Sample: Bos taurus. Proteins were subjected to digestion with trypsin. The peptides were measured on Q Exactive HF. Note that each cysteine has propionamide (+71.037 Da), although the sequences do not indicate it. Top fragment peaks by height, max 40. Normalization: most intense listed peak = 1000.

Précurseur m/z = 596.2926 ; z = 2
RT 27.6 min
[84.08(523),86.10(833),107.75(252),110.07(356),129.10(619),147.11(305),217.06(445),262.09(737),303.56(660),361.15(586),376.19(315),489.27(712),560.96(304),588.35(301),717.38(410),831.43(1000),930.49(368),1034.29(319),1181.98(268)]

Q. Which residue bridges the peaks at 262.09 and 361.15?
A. The distance between the peaks is 99.06, which fits the residue mass of valine (V), 99.07.

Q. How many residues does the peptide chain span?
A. It has 10 residues.

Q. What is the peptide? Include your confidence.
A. M(ox)NVNEVISNR
Probability: 0.99

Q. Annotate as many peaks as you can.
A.
86.10 → imm L/I
262.09 → b2
361.15 → b3
376.19 → y3
489.27 → y4
588.35 → y5
717.38 → y6
831.43 → y7
930.49 → y8

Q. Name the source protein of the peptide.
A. Fumarate hydratase, mitochondrial (FH, Q148D3), residues 151 to 160.